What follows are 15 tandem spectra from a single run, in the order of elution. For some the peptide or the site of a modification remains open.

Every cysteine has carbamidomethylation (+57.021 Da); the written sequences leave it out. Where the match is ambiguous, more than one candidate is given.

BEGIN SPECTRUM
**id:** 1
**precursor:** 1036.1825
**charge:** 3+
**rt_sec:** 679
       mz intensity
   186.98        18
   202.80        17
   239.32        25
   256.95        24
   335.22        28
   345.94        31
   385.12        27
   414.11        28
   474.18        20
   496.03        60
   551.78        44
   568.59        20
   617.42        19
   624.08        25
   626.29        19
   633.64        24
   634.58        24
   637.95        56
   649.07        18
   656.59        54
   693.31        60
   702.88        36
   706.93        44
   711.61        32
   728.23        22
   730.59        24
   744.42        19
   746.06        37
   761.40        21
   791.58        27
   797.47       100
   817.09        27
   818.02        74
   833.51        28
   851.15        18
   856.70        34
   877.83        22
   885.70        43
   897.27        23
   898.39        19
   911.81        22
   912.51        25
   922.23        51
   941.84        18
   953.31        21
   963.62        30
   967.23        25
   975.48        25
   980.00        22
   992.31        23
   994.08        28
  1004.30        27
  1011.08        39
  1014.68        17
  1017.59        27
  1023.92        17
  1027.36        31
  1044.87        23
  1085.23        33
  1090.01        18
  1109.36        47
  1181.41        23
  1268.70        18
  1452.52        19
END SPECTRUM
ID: unknown
Observed mass: 3105.526 Da

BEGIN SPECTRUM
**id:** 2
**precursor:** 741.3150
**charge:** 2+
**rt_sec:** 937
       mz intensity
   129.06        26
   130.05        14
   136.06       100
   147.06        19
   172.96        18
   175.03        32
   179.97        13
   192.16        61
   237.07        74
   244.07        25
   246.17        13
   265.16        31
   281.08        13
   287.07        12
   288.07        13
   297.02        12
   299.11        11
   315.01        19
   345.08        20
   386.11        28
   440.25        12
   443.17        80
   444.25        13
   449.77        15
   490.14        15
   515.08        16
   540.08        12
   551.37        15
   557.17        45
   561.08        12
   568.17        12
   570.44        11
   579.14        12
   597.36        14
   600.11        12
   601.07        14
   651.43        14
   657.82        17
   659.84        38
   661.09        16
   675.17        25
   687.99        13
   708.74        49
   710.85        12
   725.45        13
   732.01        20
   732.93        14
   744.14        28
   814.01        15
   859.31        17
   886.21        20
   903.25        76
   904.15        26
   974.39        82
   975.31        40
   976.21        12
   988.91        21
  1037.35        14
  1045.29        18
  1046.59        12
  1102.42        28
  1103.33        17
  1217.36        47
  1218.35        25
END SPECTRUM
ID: none found
Observed mass: 1480.615 Da

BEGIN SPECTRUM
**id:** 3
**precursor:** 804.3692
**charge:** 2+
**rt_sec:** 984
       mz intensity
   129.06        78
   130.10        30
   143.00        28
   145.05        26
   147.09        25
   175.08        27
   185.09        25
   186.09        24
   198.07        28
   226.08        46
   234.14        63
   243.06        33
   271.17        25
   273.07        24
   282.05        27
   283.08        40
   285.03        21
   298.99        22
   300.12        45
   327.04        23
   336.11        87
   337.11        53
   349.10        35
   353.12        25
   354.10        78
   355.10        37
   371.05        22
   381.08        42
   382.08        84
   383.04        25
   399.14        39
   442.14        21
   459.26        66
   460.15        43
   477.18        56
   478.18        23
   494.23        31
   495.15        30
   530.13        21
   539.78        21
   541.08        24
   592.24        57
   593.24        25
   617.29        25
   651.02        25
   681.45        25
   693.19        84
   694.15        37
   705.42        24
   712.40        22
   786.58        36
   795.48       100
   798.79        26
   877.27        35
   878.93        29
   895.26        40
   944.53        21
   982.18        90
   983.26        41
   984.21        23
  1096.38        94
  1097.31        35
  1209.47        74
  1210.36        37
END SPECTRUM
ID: unknown
Observed mass: 1606.724 Da

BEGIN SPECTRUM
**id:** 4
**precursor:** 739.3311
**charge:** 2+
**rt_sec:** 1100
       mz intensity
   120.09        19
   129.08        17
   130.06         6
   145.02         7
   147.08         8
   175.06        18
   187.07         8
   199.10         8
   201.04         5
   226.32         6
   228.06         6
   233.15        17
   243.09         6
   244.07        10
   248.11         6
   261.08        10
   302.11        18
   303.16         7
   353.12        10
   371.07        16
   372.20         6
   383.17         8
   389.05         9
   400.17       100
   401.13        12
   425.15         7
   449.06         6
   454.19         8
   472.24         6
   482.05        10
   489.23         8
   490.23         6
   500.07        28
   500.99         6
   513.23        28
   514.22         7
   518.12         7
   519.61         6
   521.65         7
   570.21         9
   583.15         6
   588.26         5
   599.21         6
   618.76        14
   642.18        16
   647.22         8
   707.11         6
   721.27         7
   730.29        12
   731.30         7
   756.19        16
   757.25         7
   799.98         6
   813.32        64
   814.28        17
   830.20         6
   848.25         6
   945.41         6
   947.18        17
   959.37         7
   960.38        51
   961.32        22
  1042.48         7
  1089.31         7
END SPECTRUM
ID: unidentified
Observed mass: 1476.648 Da

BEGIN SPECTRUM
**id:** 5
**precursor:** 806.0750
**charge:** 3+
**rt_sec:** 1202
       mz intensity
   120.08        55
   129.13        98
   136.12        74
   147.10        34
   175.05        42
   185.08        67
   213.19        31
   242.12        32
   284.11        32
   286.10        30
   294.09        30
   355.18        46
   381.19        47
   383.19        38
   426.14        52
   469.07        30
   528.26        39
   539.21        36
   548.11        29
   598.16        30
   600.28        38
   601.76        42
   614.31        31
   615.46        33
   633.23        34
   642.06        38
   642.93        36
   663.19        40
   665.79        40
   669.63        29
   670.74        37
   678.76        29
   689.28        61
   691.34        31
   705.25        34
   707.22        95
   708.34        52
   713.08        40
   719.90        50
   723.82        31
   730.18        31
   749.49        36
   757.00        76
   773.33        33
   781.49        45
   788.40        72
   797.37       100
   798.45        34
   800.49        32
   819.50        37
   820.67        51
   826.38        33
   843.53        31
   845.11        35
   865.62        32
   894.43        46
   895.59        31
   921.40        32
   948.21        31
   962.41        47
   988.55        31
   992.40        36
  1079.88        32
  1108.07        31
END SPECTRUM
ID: no reliable match
Observed mass: 2415.203 Da

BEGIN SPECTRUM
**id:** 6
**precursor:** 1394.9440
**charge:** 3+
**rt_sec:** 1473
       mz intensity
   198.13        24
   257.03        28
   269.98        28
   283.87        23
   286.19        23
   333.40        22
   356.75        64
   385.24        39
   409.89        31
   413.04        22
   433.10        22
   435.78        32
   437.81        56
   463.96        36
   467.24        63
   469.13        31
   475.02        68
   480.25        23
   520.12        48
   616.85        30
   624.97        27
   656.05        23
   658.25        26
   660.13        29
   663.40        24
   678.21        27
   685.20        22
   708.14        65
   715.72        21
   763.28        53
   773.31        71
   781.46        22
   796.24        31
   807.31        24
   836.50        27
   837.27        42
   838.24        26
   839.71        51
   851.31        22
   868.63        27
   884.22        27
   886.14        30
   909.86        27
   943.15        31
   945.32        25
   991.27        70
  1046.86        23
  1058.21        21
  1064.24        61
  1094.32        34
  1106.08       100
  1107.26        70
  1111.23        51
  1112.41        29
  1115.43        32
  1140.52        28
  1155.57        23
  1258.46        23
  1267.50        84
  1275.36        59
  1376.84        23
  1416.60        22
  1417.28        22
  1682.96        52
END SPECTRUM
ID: TPEQEAYENQM[Oxidation]RRQCWESGQIDYTGADSFENIWK
Posterior probability: 0.60
Observed mass: 4181.810 Da
Fragment ions:
* 1267.50 = y11 or y21²⁺
* 773.31 = y13²⁺
* 1682.96 = y27²⁺
* 836.50 = y6
* 656.05 = b6
* 1376.84 = b22²⁺
* 333.40 = y2
* 715.72 = y12²⁺

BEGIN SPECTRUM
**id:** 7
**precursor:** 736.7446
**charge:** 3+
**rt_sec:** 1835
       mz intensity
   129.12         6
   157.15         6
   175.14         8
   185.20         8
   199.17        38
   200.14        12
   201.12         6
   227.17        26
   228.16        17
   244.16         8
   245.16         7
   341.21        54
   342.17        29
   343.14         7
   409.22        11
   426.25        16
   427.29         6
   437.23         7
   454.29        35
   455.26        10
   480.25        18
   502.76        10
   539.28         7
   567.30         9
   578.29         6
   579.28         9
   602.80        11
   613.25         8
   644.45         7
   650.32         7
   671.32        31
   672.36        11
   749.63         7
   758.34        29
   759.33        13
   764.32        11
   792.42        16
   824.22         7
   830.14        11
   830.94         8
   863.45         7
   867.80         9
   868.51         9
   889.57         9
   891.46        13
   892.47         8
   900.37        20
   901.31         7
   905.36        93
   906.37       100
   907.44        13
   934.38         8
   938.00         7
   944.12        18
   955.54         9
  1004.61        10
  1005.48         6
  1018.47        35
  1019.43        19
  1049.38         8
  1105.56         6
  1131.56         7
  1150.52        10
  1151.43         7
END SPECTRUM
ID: unidentified
Observed mass: 2207.212 Da

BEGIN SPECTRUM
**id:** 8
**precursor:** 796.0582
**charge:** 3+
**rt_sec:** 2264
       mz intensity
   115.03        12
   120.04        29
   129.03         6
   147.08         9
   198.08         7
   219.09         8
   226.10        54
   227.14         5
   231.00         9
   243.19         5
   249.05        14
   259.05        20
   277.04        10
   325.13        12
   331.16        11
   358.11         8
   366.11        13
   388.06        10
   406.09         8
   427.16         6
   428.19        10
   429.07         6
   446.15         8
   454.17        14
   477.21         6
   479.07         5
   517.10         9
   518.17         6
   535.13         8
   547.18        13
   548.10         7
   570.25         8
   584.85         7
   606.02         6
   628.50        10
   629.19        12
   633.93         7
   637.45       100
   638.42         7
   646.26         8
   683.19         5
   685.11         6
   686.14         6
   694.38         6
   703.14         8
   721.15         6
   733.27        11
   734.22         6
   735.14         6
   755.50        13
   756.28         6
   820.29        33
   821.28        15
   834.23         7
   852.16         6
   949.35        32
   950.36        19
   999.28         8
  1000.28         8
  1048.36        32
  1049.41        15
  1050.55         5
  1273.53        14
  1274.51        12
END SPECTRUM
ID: unknown
Observed mass: 2385.153 Da

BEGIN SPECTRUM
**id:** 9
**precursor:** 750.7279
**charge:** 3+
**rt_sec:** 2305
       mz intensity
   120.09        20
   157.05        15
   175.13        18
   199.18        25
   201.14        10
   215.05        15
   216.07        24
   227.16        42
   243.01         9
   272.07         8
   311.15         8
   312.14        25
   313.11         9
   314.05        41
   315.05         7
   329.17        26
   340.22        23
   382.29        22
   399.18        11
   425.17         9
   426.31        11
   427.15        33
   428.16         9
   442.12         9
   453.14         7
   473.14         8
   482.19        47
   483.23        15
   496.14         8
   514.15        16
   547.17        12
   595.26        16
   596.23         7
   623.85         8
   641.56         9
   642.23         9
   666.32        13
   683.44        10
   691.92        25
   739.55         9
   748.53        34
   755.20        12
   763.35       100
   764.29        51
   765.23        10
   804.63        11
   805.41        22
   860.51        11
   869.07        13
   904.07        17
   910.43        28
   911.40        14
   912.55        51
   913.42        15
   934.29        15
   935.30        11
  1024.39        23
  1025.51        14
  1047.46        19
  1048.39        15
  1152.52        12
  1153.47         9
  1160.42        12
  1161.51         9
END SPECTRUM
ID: none found
Observed mass: 2249.162 Da

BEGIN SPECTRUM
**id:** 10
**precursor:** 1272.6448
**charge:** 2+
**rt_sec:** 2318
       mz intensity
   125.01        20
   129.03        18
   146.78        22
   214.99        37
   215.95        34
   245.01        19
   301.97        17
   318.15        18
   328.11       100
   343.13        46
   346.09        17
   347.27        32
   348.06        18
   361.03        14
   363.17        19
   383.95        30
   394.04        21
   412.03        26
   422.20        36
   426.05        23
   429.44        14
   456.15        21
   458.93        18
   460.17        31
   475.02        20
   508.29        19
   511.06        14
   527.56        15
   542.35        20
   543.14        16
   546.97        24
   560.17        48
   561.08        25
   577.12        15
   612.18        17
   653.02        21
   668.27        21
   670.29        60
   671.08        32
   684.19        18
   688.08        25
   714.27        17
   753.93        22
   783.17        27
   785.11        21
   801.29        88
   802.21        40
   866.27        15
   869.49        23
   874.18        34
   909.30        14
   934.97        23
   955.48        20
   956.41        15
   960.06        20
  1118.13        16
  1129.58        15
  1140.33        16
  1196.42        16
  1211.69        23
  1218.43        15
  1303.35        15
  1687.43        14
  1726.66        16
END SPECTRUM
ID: no reliable match
Observed mass: 2543.275 Da

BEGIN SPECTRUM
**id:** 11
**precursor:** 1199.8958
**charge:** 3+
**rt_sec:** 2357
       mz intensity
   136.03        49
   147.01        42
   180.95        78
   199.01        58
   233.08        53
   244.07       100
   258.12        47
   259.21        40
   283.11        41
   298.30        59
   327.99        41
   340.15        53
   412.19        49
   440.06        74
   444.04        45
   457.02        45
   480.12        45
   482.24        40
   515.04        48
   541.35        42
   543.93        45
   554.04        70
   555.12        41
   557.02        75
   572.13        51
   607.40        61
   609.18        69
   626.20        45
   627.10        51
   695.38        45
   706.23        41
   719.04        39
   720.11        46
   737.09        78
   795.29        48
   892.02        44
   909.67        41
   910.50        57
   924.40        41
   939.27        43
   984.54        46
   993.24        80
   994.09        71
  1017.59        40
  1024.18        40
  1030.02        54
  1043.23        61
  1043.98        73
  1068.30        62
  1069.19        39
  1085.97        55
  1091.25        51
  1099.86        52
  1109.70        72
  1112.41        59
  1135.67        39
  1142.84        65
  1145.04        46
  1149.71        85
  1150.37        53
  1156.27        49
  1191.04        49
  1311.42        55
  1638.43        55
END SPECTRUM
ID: unidentified
Observed mass: 3596.666 Da

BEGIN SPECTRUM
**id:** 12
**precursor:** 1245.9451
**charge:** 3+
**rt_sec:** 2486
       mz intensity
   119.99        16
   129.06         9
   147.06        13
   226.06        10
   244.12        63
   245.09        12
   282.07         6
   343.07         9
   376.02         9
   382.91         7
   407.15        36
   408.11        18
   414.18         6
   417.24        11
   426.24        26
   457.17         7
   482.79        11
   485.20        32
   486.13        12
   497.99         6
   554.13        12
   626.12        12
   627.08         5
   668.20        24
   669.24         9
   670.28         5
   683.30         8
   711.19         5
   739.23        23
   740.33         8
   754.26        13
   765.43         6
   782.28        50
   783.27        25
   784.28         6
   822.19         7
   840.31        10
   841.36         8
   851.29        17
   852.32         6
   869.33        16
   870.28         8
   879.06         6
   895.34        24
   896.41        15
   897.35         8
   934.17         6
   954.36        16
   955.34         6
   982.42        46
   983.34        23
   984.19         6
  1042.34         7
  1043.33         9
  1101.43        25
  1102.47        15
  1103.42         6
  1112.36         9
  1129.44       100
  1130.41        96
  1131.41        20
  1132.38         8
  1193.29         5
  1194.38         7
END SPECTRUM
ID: not identified
Observed mass: 3734.813 Da

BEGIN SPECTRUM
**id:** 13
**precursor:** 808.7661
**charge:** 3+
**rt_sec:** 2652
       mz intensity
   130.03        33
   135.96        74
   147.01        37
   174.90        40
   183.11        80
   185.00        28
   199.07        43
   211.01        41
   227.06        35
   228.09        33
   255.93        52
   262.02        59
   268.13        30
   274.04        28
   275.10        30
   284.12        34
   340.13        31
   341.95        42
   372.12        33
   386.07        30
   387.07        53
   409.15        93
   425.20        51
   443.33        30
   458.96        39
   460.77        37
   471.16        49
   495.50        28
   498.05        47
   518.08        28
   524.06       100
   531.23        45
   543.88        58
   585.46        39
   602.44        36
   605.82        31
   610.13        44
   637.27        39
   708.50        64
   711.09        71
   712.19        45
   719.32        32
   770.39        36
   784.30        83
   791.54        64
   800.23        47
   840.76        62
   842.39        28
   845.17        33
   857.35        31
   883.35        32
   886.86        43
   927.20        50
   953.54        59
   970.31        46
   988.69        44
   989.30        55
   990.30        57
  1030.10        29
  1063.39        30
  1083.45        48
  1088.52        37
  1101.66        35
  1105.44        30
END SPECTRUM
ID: no confident match
Observed mass: 2423.276 Da

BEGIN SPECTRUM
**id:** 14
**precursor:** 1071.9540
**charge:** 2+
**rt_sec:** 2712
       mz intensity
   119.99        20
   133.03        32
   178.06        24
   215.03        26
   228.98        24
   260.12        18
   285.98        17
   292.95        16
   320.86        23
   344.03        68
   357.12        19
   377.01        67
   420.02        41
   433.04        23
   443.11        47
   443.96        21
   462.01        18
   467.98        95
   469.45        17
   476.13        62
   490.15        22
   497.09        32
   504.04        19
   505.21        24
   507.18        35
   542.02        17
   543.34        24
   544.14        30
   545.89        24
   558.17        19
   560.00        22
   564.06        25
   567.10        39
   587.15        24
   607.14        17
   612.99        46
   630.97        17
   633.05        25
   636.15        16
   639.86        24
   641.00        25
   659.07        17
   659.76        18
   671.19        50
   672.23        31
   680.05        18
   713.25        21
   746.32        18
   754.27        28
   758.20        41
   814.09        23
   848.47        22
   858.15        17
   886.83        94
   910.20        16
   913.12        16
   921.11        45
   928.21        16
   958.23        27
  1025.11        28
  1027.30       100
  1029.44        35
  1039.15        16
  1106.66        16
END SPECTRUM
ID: not identified
Observed mass: 2141.893 Da

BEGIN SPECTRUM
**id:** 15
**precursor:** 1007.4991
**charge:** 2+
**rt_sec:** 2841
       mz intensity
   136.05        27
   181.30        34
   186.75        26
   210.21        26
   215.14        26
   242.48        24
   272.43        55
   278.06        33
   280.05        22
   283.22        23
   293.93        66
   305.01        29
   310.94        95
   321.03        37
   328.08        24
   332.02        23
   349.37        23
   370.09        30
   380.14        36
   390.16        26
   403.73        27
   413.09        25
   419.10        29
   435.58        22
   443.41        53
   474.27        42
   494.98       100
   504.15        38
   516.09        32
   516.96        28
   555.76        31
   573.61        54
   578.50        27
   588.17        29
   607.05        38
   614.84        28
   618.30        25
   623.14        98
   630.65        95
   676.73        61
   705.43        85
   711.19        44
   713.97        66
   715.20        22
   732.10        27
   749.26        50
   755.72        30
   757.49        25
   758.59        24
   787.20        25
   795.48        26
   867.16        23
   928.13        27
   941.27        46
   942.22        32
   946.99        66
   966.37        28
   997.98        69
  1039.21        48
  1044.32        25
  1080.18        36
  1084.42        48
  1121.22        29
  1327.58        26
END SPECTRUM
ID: no confident match
Observed mass: 2012.984 Da

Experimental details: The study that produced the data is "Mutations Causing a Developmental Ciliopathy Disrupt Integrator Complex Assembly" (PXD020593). Species in the dataset: Drosophila melanogaster and Homo sapiens. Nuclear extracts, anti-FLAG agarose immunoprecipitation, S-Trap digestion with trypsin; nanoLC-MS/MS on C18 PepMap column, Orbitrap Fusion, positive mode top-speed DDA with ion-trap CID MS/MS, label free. Sample conditions: strain: S2. Cleaved with trypsin. The mass spectrometer used for acquisition was Orbitrap Fusion. MS2 resolution: low (0.5 m/z tolerance).